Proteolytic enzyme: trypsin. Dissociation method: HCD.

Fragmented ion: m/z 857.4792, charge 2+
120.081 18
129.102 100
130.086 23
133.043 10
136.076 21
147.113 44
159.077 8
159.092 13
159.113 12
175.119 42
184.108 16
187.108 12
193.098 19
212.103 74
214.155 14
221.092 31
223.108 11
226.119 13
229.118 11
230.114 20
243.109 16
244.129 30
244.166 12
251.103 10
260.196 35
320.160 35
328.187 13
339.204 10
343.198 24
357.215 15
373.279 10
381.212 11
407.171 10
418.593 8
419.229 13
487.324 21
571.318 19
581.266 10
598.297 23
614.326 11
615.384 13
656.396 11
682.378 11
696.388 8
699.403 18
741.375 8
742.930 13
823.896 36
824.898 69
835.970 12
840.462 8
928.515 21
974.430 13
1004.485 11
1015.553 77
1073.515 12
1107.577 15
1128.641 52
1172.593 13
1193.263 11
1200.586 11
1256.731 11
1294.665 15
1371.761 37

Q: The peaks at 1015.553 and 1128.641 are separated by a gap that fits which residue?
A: The spacing comes out at 113.088. That corresponds to leucine or isoleucine (L/I), residue mass 113.084.

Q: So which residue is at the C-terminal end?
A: K = lysine.

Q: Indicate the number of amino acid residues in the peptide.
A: The peptide is 15 residues long.

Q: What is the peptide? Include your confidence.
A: {"(carb)-SVLDKLSANQQNILK": 0.99}

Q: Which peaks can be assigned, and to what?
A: 147.113 is y(1), 260.196 is y(2), 373.279 is y(3), 487.324 is y(4), 615.384 is y(5), 928.515 is y(8), 1015.553 is y(9), 1128.641 is y(10), 1256.731 is y(11), 1371.761 is y(12), 742.930 is y(13)^2+, 230.114 is b(2), 343.198 is b(3), 699.403 is b(6), 614.326 is b(11)^2+, 129.102 is y(1)-H2O, 130.086 is y(1)-NH3, 212.103 is b(2)-H2O, 682.378 is b(6)-NH3, 328.187 is internal-VLD, 357.215 is internal-LDK